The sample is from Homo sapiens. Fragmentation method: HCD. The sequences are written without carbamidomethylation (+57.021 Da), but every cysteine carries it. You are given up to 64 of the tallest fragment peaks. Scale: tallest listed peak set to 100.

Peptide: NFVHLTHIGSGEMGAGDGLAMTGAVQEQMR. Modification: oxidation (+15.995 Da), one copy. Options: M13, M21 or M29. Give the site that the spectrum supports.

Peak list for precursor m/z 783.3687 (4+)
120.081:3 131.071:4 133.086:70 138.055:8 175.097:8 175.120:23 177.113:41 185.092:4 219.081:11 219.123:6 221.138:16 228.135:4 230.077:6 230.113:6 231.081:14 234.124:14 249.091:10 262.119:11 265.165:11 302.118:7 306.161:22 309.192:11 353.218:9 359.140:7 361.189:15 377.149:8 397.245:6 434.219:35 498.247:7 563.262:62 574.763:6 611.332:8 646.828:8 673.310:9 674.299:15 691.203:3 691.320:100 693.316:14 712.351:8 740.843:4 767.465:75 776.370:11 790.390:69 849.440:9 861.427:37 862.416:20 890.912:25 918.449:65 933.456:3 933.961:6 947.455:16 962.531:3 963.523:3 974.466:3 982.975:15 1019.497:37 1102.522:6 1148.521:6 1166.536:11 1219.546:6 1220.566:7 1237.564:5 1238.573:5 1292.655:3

Checked against b18^2 at 890.912, b19^2 at 947.455 and b20^2 at 982.975: M21 fits, no fit for M13. M21 accounts for y5 at 691.320, y6 at 790.390 and y8 at 918.449, which M29 cannot do. Site = M21; peptide = NFVHLTHIGSGEMGAGDGLAM[Oxidation]TGAVQEQMR.

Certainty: very strong
Peaks accounted for: 691.320: y5 | 790.390: y6 | 918.449: y8 | 563.262: y4 | 1019.497: y9 | 861.427: y7 | 434.219: y3 | 890.912: b18^2 | 175.120: y1 | 306.161: y2 | 947.455: b19^2 | 674.299: y5-17 | 982.975: b20^2 | 361.189: b3 | 231.081: int(M[Oxidation]T-18) | 234.124: a2 | 1166.536: y10 | 776.370: b15^2 | 262.119: b2 | 219.081: int(AM[Oxidation]) | 249.091: int(M[Oxidation]T) | 673.310: y5-18 | 849.440: b7 | 712.351: b13^2 | 611.332: b5 | 646.828: b12^2 | 377.149: int(AM[Oxidation]TG) | 498.247: b4 | 1220.566: b25^2 | 230.113: int(TGA) | 230.077: int(GDG) | 1148.521: y10-18 | 1219.546: y11-18 | 574.763: y10-18^2 | 1238.573: y11 iso1 | 1237.564: y11 | 228.135: int(VQ) | 120.081: Imm-F | 962.531: b8 | 974.466: b20-17^2 | 1292.655: b12